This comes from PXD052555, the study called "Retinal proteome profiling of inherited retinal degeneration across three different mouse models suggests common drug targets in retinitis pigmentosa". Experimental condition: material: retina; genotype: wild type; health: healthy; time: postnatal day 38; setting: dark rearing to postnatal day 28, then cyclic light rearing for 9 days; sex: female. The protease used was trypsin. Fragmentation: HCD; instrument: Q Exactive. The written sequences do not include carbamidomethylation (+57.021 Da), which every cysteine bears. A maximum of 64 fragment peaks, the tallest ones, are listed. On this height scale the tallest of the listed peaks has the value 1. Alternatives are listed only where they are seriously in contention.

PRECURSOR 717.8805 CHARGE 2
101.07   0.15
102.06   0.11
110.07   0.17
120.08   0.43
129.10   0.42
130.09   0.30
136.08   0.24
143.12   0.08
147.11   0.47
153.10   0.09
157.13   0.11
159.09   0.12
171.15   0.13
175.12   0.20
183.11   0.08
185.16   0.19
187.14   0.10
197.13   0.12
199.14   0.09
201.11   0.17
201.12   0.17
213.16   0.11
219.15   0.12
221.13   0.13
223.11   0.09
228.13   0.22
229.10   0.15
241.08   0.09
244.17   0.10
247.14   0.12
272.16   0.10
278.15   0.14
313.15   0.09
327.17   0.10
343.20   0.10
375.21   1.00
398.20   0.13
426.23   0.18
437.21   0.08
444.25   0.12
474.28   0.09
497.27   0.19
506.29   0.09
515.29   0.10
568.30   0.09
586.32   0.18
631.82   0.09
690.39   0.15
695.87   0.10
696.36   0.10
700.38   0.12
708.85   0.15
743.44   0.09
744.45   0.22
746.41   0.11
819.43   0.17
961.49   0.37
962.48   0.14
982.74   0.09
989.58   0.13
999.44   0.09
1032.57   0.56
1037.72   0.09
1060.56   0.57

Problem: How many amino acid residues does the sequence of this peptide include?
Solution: It has 12 residues.

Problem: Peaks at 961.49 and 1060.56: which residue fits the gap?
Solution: The gap equals 99.07 and corresponds to valine (V), which has a residue mass of 99.07.

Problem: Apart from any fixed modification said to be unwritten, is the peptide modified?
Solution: Negative.

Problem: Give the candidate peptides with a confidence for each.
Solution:
- VVMRVDFNVPMK	almost certain

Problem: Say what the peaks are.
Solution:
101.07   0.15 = unassigned
102.06   0.11 = unassigned
110.07   0.17 = unassigned
120.08   0.43 = immonium F
129.10   0.42 = y1-H2O
130.09   0.30 = y1-NH3
136.08   0.24 = unassigned
143.12   0.08 = unassigned
147.11   0.47 = y1
153.10   0.09 = unassigned
157.13   0.11 = unassigned
159.09   0.12 = unassigned
171.15   0.13 = a2
175.12   0.20 = unassigned
183.11   0.08 = unassigned
185.16   0.19 = unassigned
187.14   0.10 = unassigned
197.13   0.12 = unassigned
199.14   0.09 = b2
201.11   0.17 = unassigned
201.12   0.17 = unassigned
213.16   0.11 = unassigned
219.15   0.12 = unassigned
221.13   0.13 = unassigned
223.11   0.09 = unassigned
228.13   0.22 = unassigned
229.10   0.15 = unassigned
241.08   0.09 = unassigned
244.17   0.10 = unassigned
247.14   0.12 = unassigned
272.16   0.10 = unassigned
278.15   0.14 = y2
313.15   0.09 = unassigned
327.17   0.10 = unassigned
343.20   0.10 = unassigned
375.21   1.00 = y3
398.20   0.13 = unassigned
426.23   0.18 = unassigned
437.21   0.08 = unassigned
444.25   0.12 = unassigned
474.28   0.09 = y4
497.27   0.19 = unassigned
506.29   0.09 = unassigned
515.29   0.10 = unassigned
568.30   0.09 = unassigned
586.32   0.18 = unassigned
631.82   0.09 = unassigned
690.39   0.15 = unassigned
695.87   0.10 = unassigned
696.36   0.10 = unassigned
700.38   0.12 = b6
708.85   0.15 = unassigned
743.44   0.09 = unassigned
744.45   0.22 = unassigned
746.41   0.11 = unassigned
819.43   0.17 = unassigned
961.49   0.37 = b8
962.48   0.14 = unassigned
982.74   0.09 = unassigned
989.58   0.13 = unassigned
999.44   0.09 = unassigned
1032.57   0.56 = a9
1037.72   0.09 = unassigned
1060.56   0.57 = b9

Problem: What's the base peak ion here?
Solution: You are looking at y3 at m/z 375.21, which corresponds to the last 3 residues (PMK), charge 1+.

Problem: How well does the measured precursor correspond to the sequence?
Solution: The error is -4.1 ppm relative to the theoretical m/z of 717.8834.

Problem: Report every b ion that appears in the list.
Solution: b2, b6, b8 and b9.